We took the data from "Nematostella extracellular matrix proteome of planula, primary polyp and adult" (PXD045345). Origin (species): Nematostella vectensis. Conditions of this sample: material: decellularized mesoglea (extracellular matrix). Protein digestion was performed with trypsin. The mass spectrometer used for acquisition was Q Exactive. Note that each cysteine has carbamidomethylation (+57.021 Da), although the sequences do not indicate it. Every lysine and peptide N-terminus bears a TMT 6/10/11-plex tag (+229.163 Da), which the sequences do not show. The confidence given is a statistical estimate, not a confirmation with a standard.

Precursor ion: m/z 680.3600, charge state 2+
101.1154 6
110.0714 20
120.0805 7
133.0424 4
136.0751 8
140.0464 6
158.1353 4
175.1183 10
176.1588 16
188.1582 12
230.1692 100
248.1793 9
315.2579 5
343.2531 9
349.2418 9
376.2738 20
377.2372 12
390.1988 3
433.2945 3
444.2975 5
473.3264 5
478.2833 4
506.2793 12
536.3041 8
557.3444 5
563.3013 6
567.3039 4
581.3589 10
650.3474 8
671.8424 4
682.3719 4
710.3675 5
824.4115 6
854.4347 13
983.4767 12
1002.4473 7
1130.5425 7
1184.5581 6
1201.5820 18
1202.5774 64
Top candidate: FEGFNCK - very strong
PTMs: only the fixed ones
Error: -0.3 ppm
Backbone bonds with an ion: 6 of 6
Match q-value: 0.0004
Protein: Putative E3 ubiquitin-protein ligase UBR7 (NEMVEDRAFT_v1g114533, A7SDR6)
Position in protein: 99-105
Protein's organism: Nematostella vectensis
Order not shown by the fragments: none
Peak identities:
y1: 376.2738
y2: 536.3041
y3: 650.3474
y5: 854.4347
y6: 983.4767
b1: 377.2372
b2: 506.2793
b3: 563.3013
b4: 710.3675
b5: 824.4115
a1: 349.2418
a2: 478.2833
a4: 682.3719
precursor-17(2+): 671.8424
immonium F: 120.0805
immonium C(cam): 133.0424
cleaved tag: 230.1692